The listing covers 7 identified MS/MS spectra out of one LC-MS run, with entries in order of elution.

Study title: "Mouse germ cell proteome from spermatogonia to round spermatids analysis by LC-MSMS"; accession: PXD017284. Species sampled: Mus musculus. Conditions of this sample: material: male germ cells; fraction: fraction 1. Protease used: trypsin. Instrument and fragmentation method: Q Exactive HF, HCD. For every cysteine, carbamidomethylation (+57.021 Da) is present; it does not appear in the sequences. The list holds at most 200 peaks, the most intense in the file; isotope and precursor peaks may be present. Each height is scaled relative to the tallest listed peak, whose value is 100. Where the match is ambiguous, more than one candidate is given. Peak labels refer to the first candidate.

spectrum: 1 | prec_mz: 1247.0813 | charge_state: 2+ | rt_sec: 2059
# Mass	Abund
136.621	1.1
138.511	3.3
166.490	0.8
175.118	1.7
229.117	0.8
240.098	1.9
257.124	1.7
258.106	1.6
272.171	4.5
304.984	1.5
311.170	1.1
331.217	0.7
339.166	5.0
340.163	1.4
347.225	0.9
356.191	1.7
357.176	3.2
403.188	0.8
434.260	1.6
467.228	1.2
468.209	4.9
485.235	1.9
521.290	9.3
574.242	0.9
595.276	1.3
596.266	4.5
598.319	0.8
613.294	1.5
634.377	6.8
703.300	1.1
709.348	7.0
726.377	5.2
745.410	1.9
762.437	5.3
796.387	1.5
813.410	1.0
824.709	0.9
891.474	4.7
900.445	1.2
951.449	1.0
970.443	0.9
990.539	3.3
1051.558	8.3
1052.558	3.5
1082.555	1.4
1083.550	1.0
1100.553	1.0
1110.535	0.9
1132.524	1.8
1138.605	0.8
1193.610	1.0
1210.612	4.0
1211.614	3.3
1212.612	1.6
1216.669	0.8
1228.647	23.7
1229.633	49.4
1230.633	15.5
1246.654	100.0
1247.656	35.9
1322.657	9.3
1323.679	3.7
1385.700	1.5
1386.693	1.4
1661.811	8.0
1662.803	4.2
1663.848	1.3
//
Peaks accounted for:
175.12: y1 +R
272.17: y2 +P
1051.56: y10
1138.61: y11 +S
1322.66: y13 +PS
1661.81: y16 +PNQ
574.24: b6
703.30: b7 +E
951.45: y18-NH3^2+
1052.56: y10 M+1
1662.80: y16 M+1
Best hit: ASSEQAEQPNQPSSPPGSENVVPR via the M+1 peak
Reliability: 0.85
Other possibilities: something unlisted, 0.15
Backbone bonds with an ion: 8 of 23

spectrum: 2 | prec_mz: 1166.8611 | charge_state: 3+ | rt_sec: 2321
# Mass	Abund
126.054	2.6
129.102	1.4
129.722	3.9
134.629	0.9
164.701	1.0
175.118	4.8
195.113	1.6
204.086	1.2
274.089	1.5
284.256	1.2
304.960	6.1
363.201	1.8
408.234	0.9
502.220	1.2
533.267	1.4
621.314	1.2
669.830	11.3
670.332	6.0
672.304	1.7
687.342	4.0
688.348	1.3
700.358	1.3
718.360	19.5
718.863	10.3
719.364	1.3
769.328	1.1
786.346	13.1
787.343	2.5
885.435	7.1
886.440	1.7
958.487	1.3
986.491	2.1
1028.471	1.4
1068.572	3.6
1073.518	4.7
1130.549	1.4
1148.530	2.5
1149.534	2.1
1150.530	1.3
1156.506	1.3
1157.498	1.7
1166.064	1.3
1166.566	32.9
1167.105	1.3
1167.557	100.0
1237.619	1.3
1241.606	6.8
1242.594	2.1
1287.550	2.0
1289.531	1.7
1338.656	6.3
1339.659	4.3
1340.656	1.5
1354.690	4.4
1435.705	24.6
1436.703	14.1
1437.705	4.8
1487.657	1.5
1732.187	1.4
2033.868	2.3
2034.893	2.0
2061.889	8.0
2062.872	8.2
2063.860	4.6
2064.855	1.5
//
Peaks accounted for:
175.12: y1 +R
687.34: y7
885.44: y9 +PT
986.49: y10 +T
1073.52: y11 +S
1241.61: y13 +PA
621.31: y13^2+
1338.66: y14 +P
669.83: y14^2+
1435.71: y15 +P
718.36: y15^2+
672.30: b6
786.35: b7 +N
1156.51: b10 +PCL
1287.55: b11 +M
1487.66: b13 +AE
2061.89: b19
502.22: y5-NH3
769.33: b7-NH3
2033.87: a19
195.11: int. PP
363.20: int. PPPA
670.33: y14^2+ M+1
688.35: y7 M+1
718.86: y15^2+ M+1
719.36: y15^2+ M+2
787.34: b7 M+1
886.44: y9 M+1
1339.66: y14 M+1
1340.66: y14 M+2
1436.70: y15 M+1
1437.71: y15 M+2
Best hit: RENNASNPCLMAENSSSAQPPPASTPTPAASEGR via the M+2 peak
Reliability: 0.90
Backbone bonds with an ion: 13 of 33

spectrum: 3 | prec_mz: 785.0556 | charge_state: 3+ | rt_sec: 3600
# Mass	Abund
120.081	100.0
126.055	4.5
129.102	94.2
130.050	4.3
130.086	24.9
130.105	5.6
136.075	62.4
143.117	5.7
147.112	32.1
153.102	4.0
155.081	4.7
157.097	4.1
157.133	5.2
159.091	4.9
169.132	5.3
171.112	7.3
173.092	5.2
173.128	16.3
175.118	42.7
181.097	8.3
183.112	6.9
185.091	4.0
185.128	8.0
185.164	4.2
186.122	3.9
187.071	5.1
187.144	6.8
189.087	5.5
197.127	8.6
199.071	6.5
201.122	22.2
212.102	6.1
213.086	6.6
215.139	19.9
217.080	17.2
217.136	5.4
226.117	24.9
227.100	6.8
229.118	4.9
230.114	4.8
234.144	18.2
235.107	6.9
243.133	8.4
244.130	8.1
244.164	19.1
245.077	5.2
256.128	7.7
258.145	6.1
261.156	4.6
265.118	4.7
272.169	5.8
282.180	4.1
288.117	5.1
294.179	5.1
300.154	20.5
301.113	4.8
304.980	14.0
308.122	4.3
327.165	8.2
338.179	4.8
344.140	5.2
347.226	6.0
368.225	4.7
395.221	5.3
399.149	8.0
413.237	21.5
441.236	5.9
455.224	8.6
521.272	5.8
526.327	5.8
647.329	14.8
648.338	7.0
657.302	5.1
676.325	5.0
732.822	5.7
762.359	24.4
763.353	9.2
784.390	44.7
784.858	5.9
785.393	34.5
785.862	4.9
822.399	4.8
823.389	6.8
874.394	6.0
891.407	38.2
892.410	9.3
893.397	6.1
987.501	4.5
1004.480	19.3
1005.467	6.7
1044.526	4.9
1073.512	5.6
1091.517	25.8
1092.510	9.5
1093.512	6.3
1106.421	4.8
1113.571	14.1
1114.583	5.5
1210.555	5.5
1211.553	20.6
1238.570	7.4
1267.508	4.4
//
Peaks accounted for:
147.11: y1 +K
234.14: y2 +S
347.23: y3 +L
647.33: y6 +GNE
762.36: y7 +D
891.41: y8 +E
1004.48: y9 +L
1091.52: y10 +S
1238.57: y11 +F
129.10: b2^2+ +KK
1113.57: b10
130.09: y1-NH3
874.39: y8-NH3
1073.51: y10-H2O
368.23: b3-H2O
784.39: precursor^3+
288.12: int. SEA
301.11: int. GNE
657.30: int. PTLESE
120.08: immonium F
648.34: y6 M+1
892.41: y8 M+1
1114.58: b10 M+1
Best hit: KKEPTLESEAFSLEDGNELSK via the M+2 peak
Reliability: 0.99
Backbone bonds with an ion: 10 of 20

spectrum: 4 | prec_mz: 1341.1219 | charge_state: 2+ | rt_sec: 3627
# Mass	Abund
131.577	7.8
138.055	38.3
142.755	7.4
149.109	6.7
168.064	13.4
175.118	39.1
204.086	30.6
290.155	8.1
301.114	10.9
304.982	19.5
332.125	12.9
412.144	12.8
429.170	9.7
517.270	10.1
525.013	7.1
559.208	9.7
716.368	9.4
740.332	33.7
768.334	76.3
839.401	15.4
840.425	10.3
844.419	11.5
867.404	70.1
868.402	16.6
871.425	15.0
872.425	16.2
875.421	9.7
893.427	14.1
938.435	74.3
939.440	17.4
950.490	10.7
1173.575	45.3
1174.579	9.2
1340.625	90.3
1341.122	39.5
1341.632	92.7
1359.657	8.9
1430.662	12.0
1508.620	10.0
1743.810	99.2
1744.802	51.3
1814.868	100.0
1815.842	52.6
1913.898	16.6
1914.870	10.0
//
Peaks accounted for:
175.12: y1 +R
517.27: y5
716.37: y7 +AQ
844.42: y8 +Q
1173.58: y11 +SLE
1359.66: y13 +AN(deam)
1430.66: y14 +A
1743.81: y17 +PSE
872.43: y17^2+
1814.87: y18 +A
1913.90: y19 +V
332.13: b3 +MAE
768.33: b7
867.40: b8 +V
938.44: b9 +A
740.33: a7
839.40: a8
1341.12: precursor^2+
868.40: b8 M+1
939.44: b9 M+1
1174.58: y11 M+1
1341.63: precursor^2+ M+1
1744.80: y17 M+1
Best hit: MAEIGEHVAPSEAAN(deam)SLEQAQAAAER
Reliability: 0.90
Precursor error: -4.0 ppm | Backbone bonds with an ion: 11 of 25

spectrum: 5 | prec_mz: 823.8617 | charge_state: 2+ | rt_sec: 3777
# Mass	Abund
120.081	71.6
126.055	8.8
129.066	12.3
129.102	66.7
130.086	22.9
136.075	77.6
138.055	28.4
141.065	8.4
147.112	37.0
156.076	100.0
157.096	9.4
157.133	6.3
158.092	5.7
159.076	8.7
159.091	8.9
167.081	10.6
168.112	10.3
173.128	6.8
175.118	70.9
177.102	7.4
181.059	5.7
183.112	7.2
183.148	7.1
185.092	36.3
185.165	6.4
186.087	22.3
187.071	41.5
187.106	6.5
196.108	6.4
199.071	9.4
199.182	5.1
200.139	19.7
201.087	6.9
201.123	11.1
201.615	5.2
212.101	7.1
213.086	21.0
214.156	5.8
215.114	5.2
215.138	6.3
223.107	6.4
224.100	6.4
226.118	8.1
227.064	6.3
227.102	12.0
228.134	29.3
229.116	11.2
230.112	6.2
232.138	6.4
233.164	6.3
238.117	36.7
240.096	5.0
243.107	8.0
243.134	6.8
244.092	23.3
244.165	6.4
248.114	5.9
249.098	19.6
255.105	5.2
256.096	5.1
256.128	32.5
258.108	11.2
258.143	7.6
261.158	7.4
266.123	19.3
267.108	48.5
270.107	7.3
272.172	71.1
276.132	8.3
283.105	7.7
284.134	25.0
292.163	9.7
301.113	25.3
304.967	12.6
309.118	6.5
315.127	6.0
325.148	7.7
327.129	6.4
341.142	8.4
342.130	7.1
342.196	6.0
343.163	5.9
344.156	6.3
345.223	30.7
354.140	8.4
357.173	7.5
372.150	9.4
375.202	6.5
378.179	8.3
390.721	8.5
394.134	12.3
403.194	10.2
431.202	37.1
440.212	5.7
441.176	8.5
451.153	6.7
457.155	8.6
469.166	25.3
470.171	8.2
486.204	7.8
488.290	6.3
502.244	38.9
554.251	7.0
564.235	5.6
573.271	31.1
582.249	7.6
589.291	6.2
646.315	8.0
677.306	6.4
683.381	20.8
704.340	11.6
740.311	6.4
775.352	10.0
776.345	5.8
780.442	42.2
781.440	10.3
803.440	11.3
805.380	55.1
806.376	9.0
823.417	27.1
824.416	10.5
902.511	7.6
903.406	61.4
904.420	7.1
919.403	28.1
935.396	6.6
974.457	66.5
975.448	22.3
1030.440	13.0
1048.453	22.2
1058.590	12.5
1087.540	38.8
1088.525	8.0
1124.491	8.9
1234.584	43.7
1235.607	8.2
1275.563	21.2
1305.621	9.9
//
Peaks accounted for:
156.08: y1 +H
284.13: y2 +Q
431.20: y3 +F
502.24: y4 +A
573.27: y5 +A
919.40: y8 +NTM
1048.45: y9 +E
1275.56: y11 +NL
186.09: b3 +GGA
243.11: b4 +G
372.15: b5 +E
266.12: y2-H2O
267.11: y2-NH3
1030.44: y9-H2O
354.14: b5-H2O
469.17: b6-NH3
582.25: b7-NH3
158.09: a3
215.11: a4
344.16: a5
240.10: int. AGE-H2O
258.11: int. AGE
283.11: int. GEN-H2O
301.11: int. GEN
315.13: int. GAGE
357.17: int. ENL
120.08: immonium F
470.17: b6-NH3 M+1
Best hit: GGAGENLENTMAAFQH
Reliability: 0.99
Precursor error: -4.0 ppm | Backbone bonds with an ion: 10 of 15

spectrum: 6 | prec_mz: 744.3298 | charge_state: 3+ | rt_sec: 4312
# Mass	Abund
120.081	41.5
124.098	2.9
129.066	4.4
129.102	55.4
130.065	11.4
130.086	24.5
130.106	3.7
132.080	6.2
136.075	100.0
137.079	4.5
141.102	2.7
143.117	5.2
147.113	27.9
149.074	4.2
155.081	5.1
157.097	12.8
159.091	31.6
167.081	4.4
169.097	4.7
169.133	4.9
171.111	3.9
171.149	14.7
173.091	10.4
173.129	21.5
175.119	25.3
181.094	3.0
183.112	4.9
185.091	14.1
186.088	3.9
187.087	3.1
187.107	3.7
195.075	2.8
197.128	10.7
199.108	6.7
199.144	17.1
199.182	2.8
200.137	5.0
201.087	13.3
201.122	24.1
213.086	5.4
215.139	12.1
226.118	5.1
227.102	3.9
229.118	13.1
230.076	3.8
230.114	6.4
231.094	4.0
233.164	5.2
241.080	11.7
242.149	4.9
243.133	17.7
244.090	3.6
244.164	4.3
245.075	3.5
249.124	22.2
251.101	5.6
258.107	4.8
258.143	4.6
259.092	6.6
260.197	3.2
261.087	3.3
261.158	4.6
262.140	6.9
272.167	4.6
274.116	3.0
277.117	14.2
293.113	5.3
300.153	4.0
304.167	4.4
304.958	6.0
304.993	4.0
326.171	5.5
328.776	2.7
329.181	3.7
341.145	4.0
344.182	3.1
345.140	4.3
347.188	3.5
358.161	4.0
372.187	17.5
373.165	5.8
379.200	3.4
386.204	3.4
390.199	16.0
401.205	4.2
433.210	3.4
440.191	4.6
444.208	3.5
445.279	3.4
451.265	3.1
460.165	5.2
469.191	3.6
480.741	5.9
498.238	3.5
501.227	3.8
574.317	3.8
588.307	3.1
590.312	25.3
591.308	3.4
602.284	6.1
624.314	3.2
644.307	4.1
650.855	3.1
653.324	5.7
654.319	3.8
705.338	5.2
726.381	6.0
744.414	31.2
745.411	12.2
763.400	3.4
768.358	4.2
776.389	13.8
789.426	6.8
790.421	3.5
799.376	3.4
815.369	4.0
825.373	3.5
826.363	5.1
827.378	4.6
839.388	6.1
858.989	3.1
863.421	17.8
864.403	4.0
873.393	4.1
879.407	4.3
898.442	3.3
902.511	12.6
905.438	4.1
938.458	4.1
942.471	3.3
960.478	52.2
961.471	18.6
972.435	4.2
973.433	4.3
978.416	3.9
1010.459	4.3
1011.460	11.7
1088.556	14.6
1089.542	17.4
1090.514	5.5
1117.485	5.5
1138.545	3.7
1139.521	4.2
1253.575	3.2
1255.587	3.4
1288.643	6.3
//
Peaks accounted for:
147.11: y1 +K
262.14: y2 +D
590.31: y5 +SLQ
776.39: y6 +W
863.42: y7 +S
960.48: y8 +P
480.74: y8^2+
277.12: b2 +EF
390.20: b3 +L
978.42: b8
129.10: y1-H2O
130.09: y1-NH3
373.17: y3-NH3
187.09: y3-NH3^2+
942.47: y8-H2O
372.19: b3-H2O
501.23: b4-H2O
602.28: b5-H2O
249.12: a2
157.10: int. PS-CO
167.08: int. PS-H2O
173.13: int. SL-CO
183.11: int. SL-H2O
185.09: int. PS
199.11: int. EP-CO
201.12: int. SL
213.09: int. ET-H2O
215.14: int. LE-CO
227.10: int. EP
230.11: int. TQ
231.09: int. ET
233.16: int. FL-CO
242.15: int. LQ
243.13: int. LE
244.09: int. QD
261.16: int. FL
274.12: int. SW
293.11: int. YE
326.17: int. LET-H2O
329.18: int. SLQ
344.18: int. LET
345.14: int. TQD
444.21: int. SLQD
460.17: int. TQDD
120.08: immonium F
136.08: immonium Y
159.09: immonium W
130.11: y1-H2O M+1
137.08: immonium Y M+1
Best hit: EFLETQDDYEPSWSLQDK via the M+1 peak
Reliability: 0.99
Backbone bonds with an ion: 9 of 17

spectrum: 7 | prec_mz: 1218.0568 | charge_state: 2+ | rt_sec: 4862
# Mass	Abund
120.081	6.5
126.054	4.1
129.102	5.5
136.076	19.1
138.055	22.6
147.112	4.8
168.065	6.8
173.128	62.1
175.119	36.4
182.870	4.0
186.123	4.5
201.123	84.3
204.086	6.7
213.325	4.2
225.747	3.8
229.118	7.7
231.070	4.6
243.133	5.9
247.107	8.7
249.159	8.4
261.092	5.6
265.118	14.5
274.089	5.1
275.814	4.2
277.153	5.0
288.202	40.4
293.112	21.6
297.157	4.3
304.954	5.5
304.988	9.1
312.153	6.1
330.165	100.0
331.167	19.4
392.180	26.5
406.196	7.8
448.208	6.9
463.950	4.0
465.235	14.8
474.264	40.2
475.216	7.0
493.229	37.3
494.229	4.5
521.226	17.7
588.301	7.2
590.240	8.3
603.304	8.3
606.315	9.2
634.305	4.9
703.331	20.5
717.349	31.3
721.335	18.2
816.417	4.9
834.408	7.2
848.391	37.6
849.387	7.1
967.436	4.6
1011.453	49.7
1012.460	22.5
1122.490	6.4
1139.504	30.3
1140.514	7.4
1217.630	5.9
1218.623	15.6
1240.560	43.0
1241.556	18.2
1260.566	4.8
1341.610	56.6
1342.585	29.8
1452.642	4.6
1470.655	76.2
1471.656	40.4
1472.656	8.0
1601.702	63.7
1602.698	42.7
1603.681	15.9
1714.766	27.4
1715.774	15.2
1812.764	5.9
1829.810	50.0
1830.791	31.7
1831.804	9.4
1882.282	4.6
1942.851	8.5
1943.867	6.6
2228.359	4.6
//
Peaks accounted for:
175.12: y1 +R
288.20: y2 +L
474.26: y4 +GE
603.30: y5 +E
717.35: y6 +N
848.39: y7 +M
1011.45: y8 +Y
1139.50: y9 +Q
1240.56: y10 +T
1341.61: y11 +T
1470.66: y12 +E
1601.70: y13 +M
1714.77: y14 +L
1829.81: y15 +D
1942.85: y16 +I
201.12: b2 +SL
330.17: b3 +E
493.23: b4 +Y
606.32: b5 +I
721.34: b6 +D
834.41: b7 +L
1122.49: y9-NH3
1452.64: y12-H2O
1812.76: y15-NH3
312.15: b3-H2O
475.22: b4-H2O
588.30: b5-H2O
703.33: b6-H2O
816.42: b7-H2O
173.13: a2
465.24: a4
229.12: int. ID
243.13: int. LE
249.16: int. YI-CO
261.09: int. ME
265.12: int. EY-CO
277.15: int. YI
293.11: int. EY
392.18: int. YID
406.20: int. LEY
521.23: int. EYID
136.08: immonium Y
331.17: b3 M+1
494.23: b4 M+1
849.39: y7 M+1
1012.46: y8 M+1
1140.51: y9 M+1
1241.56: y10 M+1
1471.66: y12 M+1
1472.66: y12 M+2
1602.70: y13 M+1
1715.77: y14 M+1
1943.87: y16 M+1
Best hit: SLEYIDLMETTQYMNEGELR
Reliability: 0.99
Precursor error: -1.7 ppm | Backbone bonds with an ion: 17 of 19